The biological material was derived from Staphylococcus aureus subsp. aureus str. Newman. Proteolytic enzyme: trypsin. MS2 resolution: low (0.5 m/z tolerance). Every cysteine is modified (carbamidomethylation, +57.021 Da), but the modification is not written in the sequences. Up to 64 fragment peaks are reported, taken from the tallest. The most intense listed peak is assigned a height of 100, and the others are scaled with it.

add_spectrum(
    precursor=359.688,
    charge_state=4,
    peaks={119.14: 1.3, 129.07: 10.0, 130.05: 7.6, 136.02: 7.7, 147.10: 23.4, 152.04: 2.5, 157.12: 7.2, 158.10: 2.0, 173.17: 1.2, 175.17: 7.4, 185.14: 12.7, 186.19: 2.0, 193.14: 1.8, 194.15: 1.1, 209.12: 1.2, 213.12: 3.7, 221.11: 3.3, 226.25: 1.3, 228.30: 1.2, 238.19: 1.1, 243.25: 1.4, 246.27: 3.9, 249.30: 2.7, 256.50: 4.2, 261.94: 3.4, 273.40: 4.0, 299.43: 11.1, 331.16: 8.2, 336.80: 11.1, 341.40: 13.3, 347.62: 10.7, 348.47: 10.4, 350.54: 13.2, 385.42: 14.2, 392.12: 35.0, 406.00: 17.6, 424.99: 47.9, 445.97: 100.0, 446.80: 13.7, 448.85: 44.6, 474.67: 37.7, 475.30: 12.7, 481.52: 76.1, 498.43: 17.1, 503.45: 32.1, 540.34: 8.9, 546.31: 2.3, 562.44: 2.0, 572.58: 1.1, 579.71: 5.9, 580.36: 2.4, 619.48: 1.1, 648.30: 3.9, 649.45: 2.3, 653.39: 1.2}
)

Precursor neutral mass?
In daltons, 1434.723, from (m/z − 1.00728) × 4.

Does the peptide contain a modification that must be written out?
No, none to report.

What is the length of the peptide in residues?
13 residues in total.

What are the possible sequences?
YGGYVLAHNKGEK (near certain)

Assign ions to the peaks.
424.99: y12^3+
448.85: y8^2+
392.12: y7^2+
147.10: y1
406.00: y11^3+
498.43: y9^2+
129.07: y1-H2O
540.34: b5
221.11: b2

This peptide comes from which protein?
Phosphoglucosamine mutase (glmM, A6QJ02), residues 29 to 41.

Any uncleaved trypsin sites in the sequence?
1, namely after K10.